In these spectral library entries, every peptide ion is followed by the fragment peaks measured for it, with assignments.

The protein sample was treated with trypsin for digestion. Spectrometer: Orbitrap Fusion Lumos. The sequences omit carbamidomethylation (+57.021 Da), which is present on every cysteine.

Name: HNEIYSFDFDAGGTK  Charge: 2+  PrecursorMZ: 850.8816
147.112 26 y1
175.118 16
199.180 11
207.087 34
216.097 20 int(GGT)
224.114 14 a2
235.081 22 b2-17
244.092 32 int(NE)
248.161 19 y2
252.109 100 b2
263.102 16 int(FD)
305.181 22 y3
350.135 18 int(SFD)
357.177 29 int(NEI)
362.203 51 y4
363.141 83 b3-18
381.151 63 b3
433.240 77 y5
449.217 15
466.242 13 a4
469.205 12
494.235 43 b4
513.195 14 int(YSFD)
548.266 28 y6
657.302 12 b5
677.325 11 y7-18
695.333 39 y7
726.314 11 b6-18
736.416 15
810.358 39 y8
914.290 11
957.441 15 y9
965.476 21
1006.422 15 b8
1044.459 42 y10
1047.514 14
1207.519 42 y11
1321.612 11
1449.663 12 y13
1563.701 15 y14
Conf.: 0.99

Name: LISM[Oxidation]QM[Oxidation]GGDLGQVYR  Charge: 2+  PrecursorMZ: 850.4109
154.050 8
171.076 5
175.119 14 y1
195.076 4
199.181 23 a2
227.176 9 b2
235.075 12 int(SM[Oxidation])
252.101 5
276.101 5 int(M[Oxidation]Q)
296.197 5 b3-18
299.135 5
314.208 6 b3
321.156 5 y2-17
338.183 21 y2
363.133 10 int(SM[Oxidation]Q)
437.250 12 y3
488.144 5
565.310 6 y4
622.331 35 y5
735.413 67 y6
741.322 4
878.379 7
907.461 19 y8
947.455 5 y9-17
964.484 100 y9
1020.496 6
1030.494 4
1047.519 55 y10-64
1090.530 5
1111.519 22 y10
1157.562 16
1158.556 31
1175.578 32 y11-64
1221.578 21 y11-18
1222.554 10 y11-17
1239.576 9 y11
1258.612 9
1328.634 11
1345.648 49
1409.651 22 y13-64
Conf.: 0.99

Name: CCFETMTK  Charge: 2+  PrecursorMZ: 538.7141
120.081 12 imm(F)
129.102 19 y1-18
130.086 11 y1-17
133.043 31 a1
139.050 11
147.113 26 y1
161.038 11
175.119 13
178.065 59
204.080 7
213.033 7
230.150 9 y2-18
248.161 40 y2
276.048 7
277.119 11 int(FE)
293.074 9 a2
294.182 7
299.063 12
301.060 16
304.043 12
321.069 28 b2
360.157 7 int(FET-18)
377.129 8
378.166 15 int(FET)
379.202 21 y3
417.036 8
468.138 13 b3
480.249 46 y4
591.282 15 y5-18
597.180 7 b4
609.292 40 y5
680.215 12 b5-18
738.348 12 y6-18
756.360 100 y6
808.348 7
898.384 9 y7-18
899.368 9 y7-17
903.425 13
916.392 44 y7
1058.415 19
Conf.: 0.99